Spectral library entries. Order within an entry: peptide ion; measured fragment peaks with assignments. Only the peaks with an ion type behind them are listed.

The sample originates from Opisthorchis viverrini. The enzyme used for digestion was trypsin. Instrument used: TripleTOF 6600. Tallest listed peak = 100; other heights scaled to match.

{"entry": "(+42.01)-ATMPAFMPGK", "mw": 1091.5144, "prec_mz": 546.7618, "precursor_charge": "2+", "MZ": [104.051, 197.095, 204.137, 300.140, 301.190, 328.132, 346.145, 432.230, 439.712, 579.299, 633.318, 650.328, 747.386, 878.422, 979.495], "int": [35, 13, 7, 27, 11, 14, 14, 18, 9, 12, 4, 9, 100, 20, 4], "label": ["Imm-M", "b2-H2O", "y2", "int. MPA", "y3", "b3-H2O", "b3", "y4", "y8^2+", "y5", "y6-NH3", "y6", "y7", "y8", "y9"]}
Estimated confidence: confident, 99%

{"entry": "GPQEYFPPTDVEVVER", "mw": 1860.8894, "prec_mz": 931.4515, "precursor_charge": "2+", "MZ": [101.071, 127.087, 226.119, 283.141, 355.162, 384.191, 394.175, 395.150, 403.237, 412.188, 502.308, 547.254, 557.227, 558.216, 575.245, 704.310, 705.285, 722.320, 730.411, 819.373, 845.443, 1043.543, 1140.598, 1287.661, 1450.720], "int": [2, 1, 4, 5, 3, 1, 1, 1, 2, 10, 2, 6, 1, 2, 9, 10, 4, 21, 2, 3, 1, 15, 100, 34, 21], "label": ["Imm-Q", "a2", "int. PQ", "b3", "int. PQE", "a4", "b4-H2O", "b4-NH3", "y3", "b4", "y4", "a5", "b5-H2O", "b5-NH3", "b5", "b6-H2O", "b6-NH3", "b6", "y6", "b7", "y7", "y9", "y10", "y11", "y12"]}
Estimated confidence: confident, 99%